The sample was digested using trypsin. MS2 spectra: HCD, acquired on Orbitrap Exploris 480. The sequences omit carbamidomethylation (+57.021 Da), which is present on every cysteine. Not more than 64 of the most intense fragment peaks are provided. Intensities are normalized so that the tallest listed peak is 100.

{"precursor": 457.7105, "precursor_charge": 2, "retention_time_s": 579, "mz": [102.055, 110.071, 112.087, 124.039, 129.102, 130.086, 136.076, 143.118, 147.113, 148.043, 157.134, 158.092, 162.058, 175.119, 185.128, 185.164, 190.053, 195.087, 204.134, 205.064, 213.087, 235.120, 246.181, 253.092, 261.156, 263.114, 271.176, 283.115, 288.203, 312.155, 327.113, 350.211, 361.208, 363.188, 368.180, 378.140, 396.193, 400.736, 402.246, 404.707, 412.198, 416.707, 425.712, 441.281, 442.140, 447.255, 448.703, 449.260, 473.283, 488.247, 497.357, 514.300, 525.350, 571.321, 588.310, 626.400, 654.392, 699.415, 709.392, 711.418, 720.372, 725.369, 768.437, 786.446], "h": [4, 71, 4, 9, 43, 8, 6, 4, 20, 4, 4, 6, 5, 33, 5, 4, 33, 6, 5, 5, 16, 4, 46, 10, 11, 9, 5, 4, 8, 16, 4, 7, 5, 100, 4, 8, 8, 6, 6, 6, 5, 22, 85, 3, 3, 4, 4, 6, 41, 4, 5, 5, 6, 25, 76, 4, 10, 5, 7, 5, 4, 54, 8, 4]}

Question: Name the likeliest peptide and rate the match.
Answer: [Acetyl]-M[Oxidation]HDANIR
Est. probability: 99%

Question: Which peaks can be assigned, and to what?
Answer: y1 = 175.119, y2 = 288.203, y3 = 402.246, y4 = 473.283, y5 = 588.310, y6 = 725.369, y6(2+) = 363.188, b1 = 190.053, b2 = 327.113, b3 = 442.140, y1-17 = 158.092, y2-17 = 271.176, b2-64 = 263.114, b3-64 = 378.140, a1 = 162.058, parent-64(2+) = 425.712, parent-18(2+) = 448.703, int. HD = 253.092, imm H = 110.071, imm R-17 = 112.087
Further peaks fit a co-eluting peptide: RGVIVEGGK/2 at m/z 457.77, with y1 = 147.113, y2 = 204.134, y3 = 261.156, b5 = 525.350, b6 = 654.392, b7 = 711.418, b8 = 768.437